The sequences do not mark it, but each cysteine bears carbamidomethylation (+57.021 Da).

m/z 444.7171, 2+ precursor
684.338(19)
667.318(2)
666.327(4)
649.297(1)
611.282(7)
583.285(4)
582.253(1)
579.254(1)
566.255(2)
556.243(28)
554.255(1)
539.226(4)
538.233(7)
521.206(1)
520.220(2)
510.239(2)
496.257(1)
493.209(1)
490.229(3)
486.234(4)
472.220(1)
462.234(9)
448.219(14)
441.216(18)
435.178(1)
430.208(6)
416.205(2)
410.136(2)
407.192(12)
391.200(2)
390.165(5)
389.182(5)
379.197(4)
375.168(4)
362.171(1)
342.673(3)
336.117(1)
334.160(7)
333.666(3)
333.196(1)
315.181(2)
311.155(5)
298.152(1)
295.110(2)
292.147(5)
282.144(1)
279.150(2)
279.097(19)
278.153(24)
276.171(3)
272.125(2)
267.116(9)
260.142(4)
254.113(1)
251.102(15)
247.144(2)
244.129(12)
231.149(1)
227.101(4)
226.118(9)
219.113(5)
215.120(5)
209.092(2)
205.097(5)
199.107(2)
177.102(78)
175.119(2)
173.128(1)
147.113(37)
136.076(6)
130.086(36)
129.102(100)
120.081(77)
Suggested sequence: GFKDYMK
Match confidence: firm
Lower-ranked matches: none
Modified residues: none; Chemical formula: C41H61N9O11S; Mass error: -1.7 ppm; Share of listed intensity explained: 84%; Precursor neutral mass: 887.420 Da; Stretches of unproven order: none
Matched peaks:
y(1) 147.113
y(2) 278.153
y(3) 441.216
y(4) 556.243
y(5) 684.338
y(5)(2+) 342.673
y(6)(2+) 416.205
b(2) 205.097
b(3) 333.196
b(4) 448.219
b(5) 611.282
y(1)-H2O 129.102
y(1)-NH3 130.086
y(2)-H2O 260.142
y(4)-H2O 538.233
y(5)-H2O 666.327
y(5)-NH3 667.318
y(5)-H2O(2+) 333.666
y(5)-NH3(2+) 334.160
b(3)-H2O 315.181
b(4)-H2O 430.208
a(2) 177.102
a(5) 583.285
internal KD 244.129
internal DY-CO 251.102
internal YM-CO 267.116
internal FK 276.171
internal DY 279.097
internal YM 295.110
internal FKD 391.200
internal KDY 407.192
internal DYM 410.136
immonium F 120.081
immonium Y 136.076

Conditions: Fragmented by HCD. Material: synthetic peptides.